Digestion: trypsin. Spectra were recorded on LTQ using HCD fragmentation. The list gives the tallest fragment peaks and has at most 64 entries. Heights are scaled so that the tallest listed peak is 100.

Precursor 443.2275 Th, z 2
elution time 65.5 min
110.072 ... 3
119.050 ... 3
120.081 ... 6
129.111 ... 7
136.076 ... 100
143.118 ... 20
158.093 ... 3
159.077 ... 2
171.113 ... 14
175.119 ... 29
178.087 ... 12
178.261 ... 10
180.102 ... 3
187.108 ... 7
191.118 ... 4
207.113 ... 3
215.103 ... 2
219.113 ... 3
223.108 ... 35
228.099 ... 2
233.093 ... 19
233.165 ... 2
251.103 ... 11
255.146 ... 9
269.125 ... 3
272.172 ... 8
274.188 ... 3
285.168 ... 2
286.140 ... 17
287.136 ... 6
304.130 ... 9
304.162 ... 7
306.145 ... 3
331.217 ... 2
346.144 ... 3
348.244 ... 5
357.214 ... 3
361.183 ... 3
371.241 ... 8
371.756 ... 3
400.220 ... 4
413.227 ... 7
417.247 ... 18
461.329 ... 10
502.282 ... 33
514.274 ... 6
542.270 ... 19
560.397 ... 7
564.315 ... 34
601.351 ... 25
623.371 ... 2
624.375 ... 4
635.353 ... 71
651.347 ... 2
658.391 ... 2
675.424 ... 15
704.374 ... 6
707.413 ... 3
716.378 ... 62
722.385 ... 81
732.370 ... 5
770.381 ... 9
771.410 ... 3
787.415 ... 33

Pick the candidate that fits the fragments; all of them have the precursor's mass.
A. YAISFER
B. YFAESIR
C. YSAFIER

Choice C, YSAFIER.

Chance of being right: 99%
Annotation:
  175.119 y(1)
  304.162 y(2)
  417.247 y(3)
  564.315 y(4)
  635.353 y(5)
  722.385 y(6)
  251.103 b(2)
  158.093 y(1)-NH3
  287.136 y(2)-NH3
  400.220 y(3)-NH3
  704.374 y(6)-H2O
  233.093 b(2)-H2O
  304.130 b(3)-H2O
  223.108 a(2)
  159.077 internal SA
  191.118 internal AF-CO
  219.113 internal AF
  306.145 internal SAF
  120.081 immonium F
  136.076 immonium Y
Probably mixed in: VADVMVPR, 2+, precursor 443.75. Ions: b(2) 171.113, y(2) 272.172, b(3) 286.140, y(3) 371.241, y(4) 502.282, y(5) 601.351, y(6) 716.378, y(7) 787.415